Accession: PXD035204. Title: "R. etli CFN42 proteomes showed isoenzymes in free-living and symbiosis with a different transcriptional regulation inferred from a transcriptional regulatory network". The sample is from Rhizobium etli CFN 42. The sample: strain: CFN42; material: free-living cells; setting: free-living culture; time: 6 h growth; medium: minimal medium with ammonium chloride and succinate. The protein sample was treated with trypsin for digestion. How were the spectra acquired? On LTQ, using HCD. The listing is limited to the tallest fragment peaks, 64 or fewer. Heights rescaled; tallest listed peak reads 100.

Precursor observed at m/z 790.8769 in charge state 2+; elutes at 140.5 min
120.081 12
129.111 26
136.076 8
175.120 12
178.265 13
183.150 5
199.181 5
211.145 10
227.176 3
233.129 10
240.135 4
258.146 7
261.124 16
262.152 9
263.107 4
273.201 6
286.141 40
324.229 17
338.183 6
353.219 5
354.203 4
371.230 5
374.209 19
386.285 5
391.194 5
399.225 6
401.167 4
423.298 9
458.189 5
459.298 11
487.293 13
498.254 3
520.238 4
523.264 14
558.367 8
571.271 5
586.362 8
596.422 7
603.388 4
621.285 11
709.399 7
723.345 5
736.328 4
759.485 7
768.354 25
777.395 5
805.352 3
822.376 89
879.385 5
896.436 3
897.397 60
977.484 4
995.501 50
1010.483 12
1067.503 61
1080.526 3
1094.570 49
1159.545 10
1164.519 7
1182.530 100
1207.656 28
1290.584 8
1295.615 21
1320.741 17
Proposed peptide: GDIIN(deam)GIEFTEESR [confident]
PTMs: deamidation on N5
Chemical formula: C67H105N17O27
Mass error: +1.7 ppm
Share of listed intensity explained: 44%
Protein match: Phospho-2-dehydro-3-deoxyheptonate aldolase (aroF, Q2K7N1)
Position in protein: 134-147
Species: Rhizobium etli
Precursor neutral mass: 1579.739 Da
Peak annotations: {"y10": 1182.530, "y9": 1067.503, "y7": 897.397, "b3": 286.141, "y6": 768.354, "y11": 1295.615, "y8": 1010.483, "imm F": 120.081, "y1": 175.120, "y5": 621.285, "y2": 262.152, "y10-H2O": 1164.519, "a3": 258.146, "b4": 399.225, "y3": 391.194, "y7-H2O": 879.385, "b6": 571.271, "internal-II-CO": 199.181, "a4": 371.230, "y4": 520.238, "internal-II": 227.176}